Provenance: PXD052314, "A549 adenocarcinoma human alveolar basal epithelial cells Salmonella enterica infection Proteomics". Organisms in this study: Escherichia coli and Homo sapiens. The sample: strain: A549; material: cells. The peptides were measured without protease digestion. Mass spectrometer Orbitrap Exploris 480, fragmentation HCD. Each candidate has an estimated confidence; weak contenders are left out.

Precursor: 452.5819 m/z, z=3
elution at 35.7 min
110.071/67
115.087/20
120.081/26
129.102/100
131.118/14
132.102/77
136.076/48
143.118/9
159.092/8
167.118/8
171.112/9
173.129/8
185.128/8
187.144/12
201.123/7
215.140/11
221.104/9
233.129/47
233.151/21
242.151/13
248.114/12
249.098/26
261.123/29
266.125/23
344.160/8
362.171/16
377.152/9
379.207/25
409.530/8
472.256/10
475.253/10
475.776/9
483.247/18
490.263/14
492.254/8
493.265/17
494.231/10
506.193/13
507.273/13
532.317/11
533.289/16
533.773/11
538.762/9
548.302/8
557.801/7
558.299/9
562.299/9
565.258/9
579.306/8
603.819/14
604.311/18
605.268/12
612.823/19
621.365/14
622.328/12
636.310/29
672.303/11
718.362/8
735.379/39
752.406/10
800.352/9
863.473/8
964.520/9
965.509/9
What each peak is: Imm-H = 110.071, y1 = 132.102, Imm-Y = 136.076, y2-H2O = 215.140, internal PY-CO = 233.129, y2 = 233.151, b2 = 242.151, internal PY = 261.123, internal QH = 266.125, internal PYT-H2O = 344.160, internal PYT = 362.171, b3 = 379.207, b8-NH3(2+) = 472.256, y4-H2O = 475.253, internal KPYT = 490.263, y4 = 493.265, b4 = 507.273, y9(2+) = 557.801, y9(2+) isotope = 558.299, b9(2+) = 562.299, b10-H2O(2+) = 603.819, b10-NH3(2+) = 604.311, b10(2+) = 612.823, y5 = 621.365, b5 = 636.310, b6 = 735.379, b7 = 863.473
Top hit: LQHQEVKPYTL
Reliability: 99%
Calculated mass: 1354.7245 Da
Bond coverage: 8 of 10
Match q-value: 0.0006
Protein match: 5-formyltetrahydrofolate cyclo-ligase (MTHFS, P49914)
Protein positions: 161-171
Organism: Homo sapiens